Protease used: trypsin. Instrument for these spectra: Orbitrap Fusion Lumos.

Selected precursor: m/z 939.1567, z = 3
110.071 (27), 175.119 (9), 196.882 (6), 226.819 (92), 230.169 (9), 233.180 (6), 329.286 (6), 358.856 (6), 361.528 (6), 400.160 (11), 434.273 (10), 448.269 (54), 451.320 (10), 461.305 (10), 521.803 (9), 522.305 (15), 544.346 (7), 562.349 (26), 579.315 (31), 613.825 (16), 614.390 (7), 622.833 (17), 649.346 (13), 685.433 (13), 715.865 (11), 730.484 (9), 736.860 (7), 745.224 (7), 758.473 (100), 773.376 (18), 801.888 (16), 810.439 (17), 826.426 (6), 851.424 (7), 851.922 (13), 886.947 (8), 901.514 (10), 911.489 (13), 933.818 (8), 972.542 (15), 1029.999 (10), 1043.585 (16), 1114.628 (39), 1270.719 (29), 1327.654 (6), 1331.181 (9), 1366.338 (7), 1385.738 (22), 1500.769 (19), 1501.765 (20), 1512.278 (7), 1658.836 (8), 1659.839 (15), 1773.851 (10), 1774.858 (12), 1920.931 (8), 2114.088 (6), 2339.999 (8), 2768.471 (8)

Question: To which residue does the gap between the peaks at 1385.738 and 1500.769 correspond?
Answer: Spacing 115.031 -> asparagine (N) with deamidation, residue mass 115.027.

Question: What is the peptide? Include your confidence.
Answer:
1. (+304.21)-GVTPVHFDSAN(+0.98)DGVAAASEAVNLLR	0.99

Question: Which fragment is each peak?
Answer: b5 758.473; b6++ 448.269; y11 1114.628; b8++ 579.315; y13 1270.719; H immonium 110.071; b3 562.349; y14 1385.738; y15 M+1 1501.765; y15 1500.769; b12++ 773.376; b9++ 622.833; y10 1043.585; b13++ 801.888; b9-H2O++ 613.825; y17 M+1 1659.839; y9 972.542; b10-H2O++ 649.346; b14++ M+1 851.922; y6 685.433; y18 M+1 1774.858; b11++ 715.865; internal HFD 400.160; y8 901.514; b2 461.305; y18 1773.851; y1 175.119; b7++ 521.803; y17 1658.836; b15++ 886.947; y19 1920.931; b14++ 851.424; b3-H2O 544.346; y5 614.390

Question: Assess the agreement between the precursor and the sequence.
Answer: The m/z calculates to 939.1564, so the error is +0.4 ppm.

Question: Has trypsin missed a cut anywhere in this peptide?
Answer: Count: 0.

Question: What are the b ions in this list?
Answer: b2, b3, b5, b6, b7, b8, b9, b11, b12, b13, b14 and b15.